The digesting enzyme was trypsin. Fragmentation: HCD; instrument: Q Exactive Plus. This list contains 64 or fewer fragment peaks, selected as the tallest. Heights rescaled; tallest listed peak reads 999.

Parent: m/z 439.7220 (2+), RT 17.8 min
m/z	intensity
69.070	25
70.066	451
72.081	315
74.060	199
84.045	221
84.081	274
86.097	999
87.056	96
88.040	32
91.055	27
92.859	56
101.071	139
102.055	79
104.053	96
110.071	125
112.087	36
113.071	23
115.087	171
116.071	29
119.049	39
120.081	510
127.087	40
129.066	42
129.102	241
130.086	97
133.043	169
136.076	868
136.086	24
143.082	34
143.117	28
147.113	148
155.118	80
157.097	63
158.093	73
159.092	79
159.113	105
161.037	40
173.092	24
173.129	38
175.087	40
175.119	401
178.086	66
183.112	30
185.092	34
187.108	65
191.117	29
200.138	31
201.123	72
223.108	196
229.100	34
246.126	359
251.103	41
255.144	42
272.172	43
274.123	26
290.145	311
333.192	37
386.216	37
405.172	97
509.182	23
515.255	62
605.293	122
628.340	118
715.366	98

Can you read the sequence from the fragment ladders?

Since the precursor at m/z 439.7220 has charge 2+, its neutral mass is 877.429 Da.

y series, C-terminal end first, starting from the mass of water plus a proton (19.018):
y1 175.119: +156.101 = R
y2 272.172: +97.053 = P
y3 386.216: +114.044 = N
y4 515.255: +129.039 = E
y5 628.340: +113.085 = L/I
y6 715.366: +87.026 = S
How far from the last y ion to MH+? 163.07 = Y

The peptide comes out as YSLENPR, calculated mass 877.429 Da. Note that the steps do not separate L from I.

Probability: 0.98
Ion assignments: 86.097 L/I immonium | 136.076 Y immonium | 70.066 P immonium | 175.119 y1 | 84.045 E-H2O immonium | 223.108 a2 | 628.340 y5 | 715.366 y6 | 87.056 N immonium | 102.055 E immonium | 158.093 y1-NH3 | 201.123 internal SL | 515.255 y4 | 272.172 y2 | 255.144 y2-NH3 | 251.103 b2 | 173.129 internal SL-CO | 386.216 y3 | 112.087 R-NH3 immonium | 183.112 internal SL-H2O